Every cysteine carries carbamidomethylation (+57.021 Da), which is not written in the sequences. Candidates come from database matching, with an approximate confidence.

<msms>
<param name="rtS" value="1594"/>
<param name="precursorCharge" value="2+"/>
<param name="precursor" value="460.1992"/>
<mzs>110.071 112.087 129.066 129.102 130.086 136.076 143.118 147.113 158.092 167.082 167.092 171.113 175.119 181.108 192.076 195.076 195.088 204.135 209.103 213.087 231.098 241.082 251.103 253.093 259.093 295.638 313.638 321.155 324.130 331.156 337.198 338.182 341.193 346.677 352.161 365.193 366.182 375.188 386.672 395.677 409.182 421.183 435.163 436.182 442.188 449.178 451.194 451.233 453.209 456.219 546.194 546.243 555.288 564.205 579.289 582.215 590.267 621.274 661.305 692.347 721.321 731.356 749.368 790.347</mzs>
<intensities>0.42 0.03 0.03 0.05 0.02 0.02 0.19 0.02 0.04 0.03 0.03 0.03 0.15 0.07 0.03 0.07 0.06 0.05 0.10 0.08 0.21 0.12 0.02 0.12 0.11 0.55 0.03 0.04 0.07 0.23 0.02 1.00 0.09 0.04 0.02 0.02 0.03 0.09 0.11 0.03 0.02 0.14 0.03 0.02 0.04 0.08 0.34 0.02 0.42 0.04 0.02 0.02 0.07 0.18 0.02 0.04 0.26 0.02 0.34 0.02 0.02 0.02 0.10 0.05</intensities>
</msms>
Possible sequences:
* EEAHDYR: 0.99
PTMs: none
Precursor mass error: +0.7 ppm
Matched intensity: 75%
Backbone bonds with an ion: 6 of 6
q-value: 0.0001
Taxon: Dehalobacter restrictus
Residues the ladder does not order: none
Labelled peaks: 110.071 is imm H, 112.087 is imm R-NH3, 136.076 is imm Y, 158.092 is y1-NH3, 175.119 is y1, 181.108 is internal AH-CO, 209.103 is internal AH, 231.098 is a2, 241.082 is b2-H2O, 253.093 is internal HD, 259.093 is b2, 295.638 is y4^2, 321.155 is y2-NH3, 324.130 is internal AHD, 331.156 is y5^2, 338.182 is y2, 386.672 is y6-H2O^2, 395.677 is y6^2, 436.182 is y3-NH3, 449.178 is b4-H2O, 451.194 is precursor-H2O^2, 453.209 is y3, 564.205 is b5-H2O, 582.215 is b5, 590.267 is y4, 661.305 is y5, 790.347 is y6

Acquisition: Sample: Dehalobacter restrictus. Digestion protease: trypsin. Setup: Orbitrap Exploris 480, HCD.